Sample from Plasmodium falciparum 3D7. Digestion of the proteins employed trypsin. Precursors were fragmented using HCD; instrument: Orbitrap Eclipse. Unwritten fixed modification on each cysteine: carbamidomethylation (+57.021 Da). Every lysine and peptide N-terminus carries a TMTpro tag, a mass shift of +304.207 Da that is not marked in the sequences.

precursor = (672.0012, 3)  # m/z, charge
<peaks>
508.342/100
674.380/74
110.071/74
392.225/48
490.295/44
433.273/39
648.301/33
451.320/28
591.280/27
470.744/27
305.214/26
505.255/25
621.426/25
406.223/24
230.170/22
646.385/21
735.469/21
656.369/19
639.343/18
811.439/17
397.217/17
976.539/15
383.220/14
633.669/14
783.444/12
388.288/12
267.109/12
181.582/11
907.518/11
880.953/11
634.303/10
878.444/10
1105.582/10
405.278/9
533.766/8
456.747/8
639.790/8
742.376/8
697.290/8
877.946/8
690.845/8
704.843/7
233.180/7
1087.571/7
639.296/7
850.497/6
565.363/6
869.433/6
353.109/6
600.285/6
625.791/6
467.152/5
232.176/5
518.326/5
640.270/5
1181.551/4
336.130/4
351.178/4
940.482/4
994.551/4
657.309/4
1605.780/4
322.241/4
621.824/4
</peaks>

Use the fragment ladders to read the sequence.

The 3+ precursor ion, m/z 672.0012, has neutral mass 2012.982 Da.

y series, read from the C-terminus, beginning at water plus a proton (19.018):
y1 451.320: +432.302 = K(+304.21)
y2 508.342: +57.022 = G
y3 621.426: +113.084 = L/I
y4 735.469: +114.043 = N
y5 850.497: +115.028 = D
y6 907.518: +57.021 = G
Final y -> MH+: 1106.47 = a gap, left open

b ions read from the N-terminal end; the starting point is a proton (1.007):
b1 433.273: +432.266 = Q with the terminal +304.21
b2 490.295: +57.022 = G
b4 674.380: +184.085 = a gap (could be P + S, in either order)
b5 811.439: +137.059 = H
b6 940.482: +129.043 = E

Given the precursor mass, the b ion at 940.482 and the y ion at 907.518 break bonds that are 167.00 apart: S(+79.97)

These singly charged ions give only part of the sequence: QG{184.085}HES(+79.97)GDNLGK. L is written for L/I.

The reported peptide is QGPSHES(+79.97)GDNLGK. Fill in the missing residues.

Gap 184.085 -> PS (184.085)
Calculated mass 2012.981 Da; observed 2012.982 Da.

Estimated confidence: 0.99
Peak identities:
imm. H	110.071
int HE	267.109
cleaved tag	305.214
b5-H2O++	397.217
a1+	405.278
b5++	406.223
b1+	433.273
y1+	451.320
b6++	470.744
b2+	490.295
b7-H3PO4++	505.255
y2+	508.342
b8-H3PO4++	533.766
b9-H3PO4++	591.280
y3+	621.426
y9-H3PO4++	621.824
p-H3PO4+++	639.343
b9++	640.270
a4+	646.385
b10-H3PO4++	648.301
b4-H2O+	656.369
b4+	674.380
b10++	697.290
b11-H3PO4++	704.843
y4+	735.469
y12-H3PO4++	742.376
a5+	783.444
b5+	811.439
y5+	850.497
y6+	907.518
b6+	940.482
y7-H3PO4+	976.539
y8-H3PO4+	1105.582
b9-H3PO4+	1181.551